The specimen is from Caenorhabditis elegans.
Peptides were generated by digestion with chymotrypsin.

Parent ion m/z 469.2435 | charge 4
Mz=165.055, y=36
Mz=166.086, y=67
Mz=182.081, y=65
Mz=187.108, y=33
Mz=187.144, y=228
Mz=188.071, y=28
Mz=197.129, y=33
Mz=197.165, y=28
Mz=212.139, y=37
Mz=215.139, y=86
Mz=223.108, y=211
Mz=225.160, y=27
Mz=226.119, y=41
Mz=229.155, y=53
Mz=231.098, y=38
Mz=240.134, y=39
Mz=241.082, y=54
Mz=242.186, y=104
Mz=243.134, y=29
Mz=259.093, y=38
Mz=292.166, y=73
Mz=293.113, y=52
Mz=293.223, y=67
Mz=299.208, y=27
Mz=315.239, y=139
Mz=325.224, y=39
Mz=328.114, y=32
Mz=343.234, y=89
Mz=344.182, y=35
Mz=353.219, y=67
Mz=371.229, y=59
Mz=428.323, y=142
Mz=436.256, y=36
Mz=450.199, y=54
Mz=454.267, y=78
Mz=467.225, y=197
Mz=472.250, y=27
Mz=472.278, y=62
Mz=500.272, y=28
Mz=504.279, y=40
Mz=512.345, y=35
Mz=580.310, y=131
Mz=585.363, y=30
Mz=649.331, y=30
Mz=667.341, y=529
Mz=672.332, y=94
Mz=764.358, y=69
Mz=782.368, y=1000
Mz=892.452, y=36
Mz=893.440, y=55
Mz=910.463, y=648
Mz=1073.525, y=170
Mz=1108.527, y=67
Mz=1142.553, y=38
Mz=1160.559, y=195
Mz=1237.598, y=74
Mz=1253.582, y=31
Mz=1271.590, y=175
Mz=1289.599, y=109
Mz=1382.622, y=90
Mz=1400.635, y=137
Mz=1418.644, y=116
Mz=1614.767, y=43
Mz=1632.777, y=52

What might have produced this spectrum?
LKTIEESYKDSLREY (secure)

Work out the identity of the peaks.
  182.081 y1
  467.225 y3
  580.310 y4
  667.341 y5
  782.368 y6
  910.463 y7
  1073.525 y8
  1160.559 y9
  1289.599 y10
  1418.644 y11
  1632.777 y13
  242.186 b2
  343.234 b3
  585.363 b5
  293.113 y2-H2O
  450.199 y3-NH3
  649.331 y5-H2O
  764.358 y6-H2O
  892.452 y7-H2O
  893.440 y7-NH3
  1142.553 y9-H2O
  1271.590 y10-H2O
  1400.635 y11-H2O
  1614.767 y13-H2O
  225.160 b2-NH3
  325.224 b3-H2O
  315.239 a3
  187.144 internal TI-CO
  197.129 internal TI-H2O
  215.139 internal TI
  231.098 internal EE-CO
  241.082 internal EE-H2O
  243.134 internal IE
  259.093 internal EE
  292.166 internal YK
  344.182 internal TIE
  472.250 internal DSLR
  472.278 internal KTIE